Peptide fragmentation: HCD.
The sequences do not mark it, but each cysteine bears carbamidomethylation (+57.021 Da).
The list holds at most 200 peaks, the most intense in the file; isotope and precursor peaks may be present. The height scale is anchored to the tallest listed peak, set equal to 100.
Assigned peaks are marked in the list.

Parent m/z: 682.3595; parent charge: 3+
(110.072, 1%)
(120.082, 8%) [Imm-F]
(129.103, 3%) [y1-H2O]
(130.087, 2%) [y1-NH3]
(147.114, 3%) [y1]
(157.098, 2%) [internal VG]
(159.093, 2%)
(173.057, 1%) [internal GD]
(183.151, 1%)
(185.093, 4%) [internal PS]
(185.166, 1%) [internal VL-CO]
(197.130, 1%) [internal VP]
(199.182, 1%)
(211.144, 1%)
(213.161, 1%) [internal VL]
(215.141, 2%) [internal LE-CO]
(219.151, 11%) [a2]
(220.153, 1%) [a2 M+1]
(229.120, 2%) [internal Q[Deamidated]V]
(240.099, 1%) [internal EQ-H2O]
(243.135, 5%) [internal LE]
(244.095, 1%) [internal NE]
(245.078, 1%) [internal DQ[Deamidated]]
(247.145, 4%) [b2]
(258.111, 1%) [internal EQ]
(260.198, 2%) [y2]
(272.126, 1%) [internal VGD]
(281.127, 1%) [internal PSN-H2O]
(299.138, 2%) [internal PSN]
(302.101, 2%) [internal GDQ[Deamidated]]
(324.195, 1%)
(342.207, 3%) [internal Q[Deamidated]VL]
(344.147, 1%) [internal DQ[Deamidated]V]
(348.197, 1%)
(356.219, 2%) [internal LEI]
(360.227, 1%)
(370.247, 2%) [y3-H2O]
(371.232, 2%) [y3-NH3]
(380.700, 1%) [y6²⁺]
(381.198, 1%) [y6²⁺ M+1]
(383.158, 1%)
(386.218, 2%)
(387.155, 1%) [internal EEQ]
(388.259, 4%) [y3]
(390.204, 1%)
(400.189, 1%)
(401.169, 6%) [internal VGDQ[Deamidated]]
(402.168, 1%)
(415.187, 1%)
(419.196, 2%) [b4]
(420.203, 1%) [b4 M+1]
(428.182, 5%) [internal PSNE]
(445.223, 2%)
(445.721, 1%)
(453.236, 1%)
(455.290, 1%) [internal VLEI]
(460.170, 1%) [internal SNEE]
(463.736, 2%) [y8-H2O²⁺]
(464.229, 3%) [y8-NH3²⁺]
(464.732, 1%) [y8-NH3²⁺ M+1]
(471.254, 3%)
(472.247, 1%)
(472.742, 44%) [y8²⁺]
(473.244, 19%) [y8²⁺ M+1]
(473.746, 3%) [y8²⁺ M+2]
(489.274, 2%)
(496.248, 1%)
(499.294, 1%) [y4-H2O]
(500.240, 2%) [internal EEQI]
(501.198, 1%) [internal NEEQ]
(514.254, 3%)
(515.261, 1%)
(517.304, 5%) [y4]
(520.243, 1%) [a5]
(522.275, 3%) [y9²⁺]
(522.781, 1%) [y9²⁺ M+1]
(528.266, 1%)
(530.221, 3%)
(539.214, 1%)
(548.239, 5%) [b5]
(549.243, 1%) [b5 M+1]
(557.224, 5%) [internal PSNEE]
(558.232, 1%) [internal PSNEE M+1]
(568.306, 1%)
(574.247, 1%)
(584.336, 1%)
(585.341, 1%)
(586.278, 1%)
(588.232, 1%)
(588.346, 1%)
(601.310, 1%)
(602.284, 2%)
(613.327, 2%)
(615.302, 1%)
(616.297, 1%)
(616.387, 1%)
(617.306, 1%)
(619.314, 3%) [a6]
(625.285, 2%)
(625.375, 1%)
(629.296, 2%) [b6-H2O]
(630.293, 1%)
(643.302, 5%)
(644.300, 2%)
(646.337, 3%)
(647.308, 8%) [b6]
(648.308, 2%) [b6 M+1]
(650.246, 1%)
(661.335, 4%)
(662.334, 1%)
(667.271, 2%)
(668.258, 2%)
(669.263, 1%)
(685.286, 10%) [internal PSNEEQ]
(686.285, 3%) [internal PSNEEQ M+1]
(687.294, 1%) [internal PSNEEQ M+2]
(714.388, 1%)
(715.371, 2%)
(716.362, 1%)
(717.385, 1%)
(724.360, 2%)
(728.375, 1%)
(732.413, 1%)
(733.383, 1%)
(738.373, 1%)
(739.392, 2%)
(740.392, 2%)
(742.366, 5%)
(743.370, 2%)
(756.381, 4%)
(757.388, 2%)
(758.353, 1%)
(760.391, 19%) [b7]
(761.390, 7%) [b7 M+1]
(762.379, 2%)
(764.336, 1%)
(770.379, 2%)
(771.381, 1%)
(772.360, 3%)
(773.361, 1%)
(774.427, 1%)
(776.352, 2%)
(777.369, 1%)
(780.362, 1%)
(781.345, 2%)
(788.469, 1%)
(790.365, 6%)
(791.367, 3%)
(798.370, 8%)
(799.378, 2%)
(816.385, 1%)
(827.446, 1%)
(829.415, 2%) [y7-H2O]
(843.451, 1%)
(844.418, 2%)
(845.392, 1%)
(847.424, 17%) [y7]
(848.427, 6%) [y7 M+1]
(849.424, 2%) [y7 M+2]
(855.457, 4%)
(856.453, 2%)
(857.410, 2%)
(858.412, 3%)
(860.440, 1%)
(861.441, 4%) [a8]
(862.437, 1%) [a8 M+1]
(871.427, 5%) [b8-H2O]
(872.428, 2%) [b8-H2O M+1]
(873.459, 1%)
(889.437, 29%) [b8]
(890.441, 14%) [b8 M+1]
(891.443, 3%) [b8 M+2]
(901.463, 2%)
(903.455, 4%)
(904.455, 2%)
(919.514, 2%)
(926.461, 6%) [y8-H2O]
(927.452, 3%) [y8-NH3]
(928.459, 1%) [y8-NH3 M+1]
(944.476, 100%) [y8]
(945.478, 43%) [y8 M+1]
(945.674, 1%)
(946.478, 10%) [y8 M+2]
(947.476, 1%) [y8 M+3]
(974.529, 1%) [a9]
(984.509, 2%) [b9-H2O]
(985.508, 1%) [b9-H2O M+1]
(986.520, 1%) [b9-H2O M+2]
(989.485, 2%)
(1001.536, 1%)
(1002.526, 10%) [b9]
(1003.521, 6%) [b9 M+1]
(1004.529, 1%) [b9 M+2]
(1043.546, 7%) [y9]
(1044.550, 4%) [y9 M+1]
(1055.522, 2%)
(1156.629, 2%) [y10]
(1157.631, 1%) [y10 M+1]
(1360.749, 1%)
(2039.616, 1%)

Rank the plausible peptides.
FVGDQ[Deamidated]VLEIVPSNEEQIK
Match probability: 0.99